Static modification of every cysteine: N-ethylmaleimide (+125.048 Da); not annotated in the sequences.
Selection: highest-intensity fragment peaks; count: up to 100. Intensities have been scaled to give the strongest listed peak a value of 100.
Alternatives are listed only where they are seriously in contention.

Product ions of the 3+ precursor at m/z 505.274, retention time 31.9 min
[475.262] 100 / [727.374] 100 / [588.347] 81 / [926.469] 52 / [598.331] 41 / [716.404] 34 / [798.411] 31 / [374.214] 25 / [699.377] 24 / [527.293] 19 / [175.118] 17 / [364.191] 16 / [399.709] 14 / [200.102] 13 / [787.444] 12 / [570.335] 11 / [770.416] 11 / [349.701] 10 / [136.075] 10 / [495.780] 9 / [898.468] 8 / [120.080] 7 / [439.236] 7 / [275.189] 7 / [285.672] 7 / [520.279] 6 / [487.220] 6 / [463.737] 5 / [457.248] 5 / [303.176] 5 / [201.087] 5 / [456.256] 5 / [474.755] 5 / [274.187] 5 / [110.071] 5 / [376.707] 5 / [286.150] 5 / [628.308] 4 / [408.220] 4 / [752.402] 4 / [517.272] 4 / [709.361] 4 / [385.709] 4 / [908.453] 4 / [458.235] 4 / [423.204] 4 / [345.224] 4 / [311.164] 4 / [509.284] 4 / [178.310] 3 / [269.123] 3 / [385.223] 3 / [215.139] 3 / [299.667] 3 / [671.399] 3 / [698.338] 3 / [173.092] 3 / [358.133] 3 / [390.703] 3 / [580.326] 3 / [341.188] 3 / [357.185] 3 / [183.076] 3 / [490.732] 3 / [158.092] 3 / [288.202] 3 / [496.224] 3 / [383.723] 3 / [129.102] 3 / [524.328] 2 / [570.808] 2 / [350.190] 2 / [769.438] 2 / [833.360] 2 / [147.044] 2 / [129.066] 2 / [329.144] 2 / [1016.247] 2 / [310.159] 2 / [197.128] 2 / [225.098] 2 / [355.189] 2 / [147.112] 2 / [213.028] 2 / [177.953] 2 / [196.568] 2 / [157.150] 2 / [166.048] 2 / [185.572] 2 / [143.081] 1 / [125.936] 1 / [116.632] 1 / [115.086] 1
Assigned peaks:
175.118 → y1
303.176 → y2
374.214 → y3
475.262 → y4
588.347 → y5
716.404 → y6
787.444 → y7
286.150 → b2
385.223 → b3
456.256 → b4
527.293 → b5
598.331 → b6
299.667 → b6^2+
727.374 → b7
364.191 → b7^2+
798.411 → b8
399.709 → b8^2+
926.469 → b9
463.737 → b9^2+
520.279 → b10^2+
570.808 → b11^2+
158.092 → y1-NH3
357.185 → y3-NH3
457.248 → y4-H2O
458.235 → y4-NH3
570.335 → y5-H2O
285.672 → y5-H2O^2+
699.377 → y6-NH3
349.701 → y6-H2O^2+
350.190 → y6-NH3^2+
769.438 → y7-H2O
770.416 → y7-NH3
385.709 → y7-NH3^2+
898.468 → y8-H2O
269.123 → b2-NH3
509.284 → b5-H2O
580.326 → b6-H2O
709.361 → b7-H2O
355.189 → b7-H2O^2+
390.703 → b8-H2O^2+
908.453 → b9-H2O
115.086 → internal AA-CO
143.081 → internal AA
173.092 → internal TA
183.076 → internal AE-H2O
197.128 → internal LT-H2O
200.102 → internal AQ
201.087 → internal AE
215.139 → internal LT
329.144 → internal EAQ
Proposed peptides:
* ERVAAAEAQLTAQR - 99%
Modified residues: none
Molecular formula: C62H108N22O22
Explained intensity: 83%
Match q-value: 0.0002
Observed mass: 1512.800 Da
Stretches of unproven order: E1-R2

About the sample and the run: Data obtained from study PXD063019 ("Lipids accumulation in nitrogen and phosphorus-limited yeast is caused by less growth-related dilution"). Species in the dataset: Yarrowia lipolytica and Rhodotorula toruloides. Peptides were generated by digestion with trypsin. Fragmentation type: HCD.